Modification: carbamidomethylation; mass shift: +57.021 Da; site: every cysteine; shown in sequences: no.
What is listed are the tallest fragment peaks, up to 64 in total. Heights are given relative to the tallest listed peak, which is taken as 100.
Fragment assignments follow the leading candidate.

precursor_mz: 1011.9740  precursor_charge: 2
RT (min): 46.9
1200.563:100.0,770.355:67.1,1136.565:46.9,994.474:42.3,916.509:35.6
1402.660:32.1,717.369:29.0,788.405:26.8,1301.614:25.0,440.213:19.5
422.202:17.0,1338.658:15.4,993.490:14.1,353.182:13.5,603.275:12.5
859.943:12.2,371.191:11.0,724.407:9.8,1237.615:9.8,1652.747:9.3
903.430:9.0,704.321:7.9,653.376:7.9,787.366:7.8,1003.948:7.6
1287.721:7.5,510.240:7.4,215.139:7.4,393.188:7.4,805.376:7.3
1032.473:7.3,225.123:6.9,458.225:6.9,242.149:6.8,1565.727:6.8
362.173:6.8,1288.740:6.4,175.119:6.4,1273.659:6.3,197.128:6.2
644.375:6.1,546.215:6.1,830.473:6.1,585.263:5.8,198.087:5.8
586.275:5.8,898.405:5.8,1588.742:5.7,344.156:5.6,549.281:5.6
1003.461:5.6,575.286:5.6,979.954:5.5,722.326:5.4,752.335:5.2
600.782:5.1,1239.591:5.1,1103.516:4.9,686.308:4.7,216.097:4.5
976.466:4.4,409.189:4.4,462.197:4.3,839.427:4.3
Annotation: y(1) +R = 175.119, y(3) +M[Oxidation]A = 393.188, y(5) +GV = 549.281, y(7) +PA = 717.369, y(8) +A = 788.405, y(9) +D = 903.430, y(10) +E = 1032.473, y(11) +A = 1103.516, y(12) +P = 1200.563, y(12)++ = 600.782, y(13) +T = 1301.614, y(14) +T = 1402.660, y(15) +Y = 1565.727, y(16) +S = 1652.747, b(3) +EIQ = 371.191, b(4) +S = 458.225, b(6) +YT = 722.326, y(8)-CH4SO = 724.407, y(12)-CH4SO = 1136.565, y(13)-CH4SO = 1237.615, y(14)-CH4SO = 1338.658, b(2)-H2O = 225.123, b(3)-H2O = 353.182, b(4)-H2O = 440.213, b(5)-H2O = 603.275, b(6)-H2O = 704.321, b(7)-H2O = 805.376, a(2) = 215.139, precursor-NH3++ = 1003.461, internal QS-H2O = 198.087, internal QS = 216.097, internal IQ = 242.149
Rank 1: EIQSYTTPAEDAPAGVM[Oxidation]AR (0.99)
Mods: oxidation on M17
Elemental formula: C85H135N23O32S
Monoisotopic mass: 2021.9364 Da
Error: -1.5 ppm
Matched intensity: 58%
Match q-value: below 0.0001

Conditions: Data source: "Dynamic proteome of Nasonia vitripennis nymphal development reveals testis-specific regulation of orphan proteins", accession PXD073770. The sample originates from Nasonia vitripennis. The digest was prepared with trypsin. The experiment used Q Exactive HF as its mass spectrometer.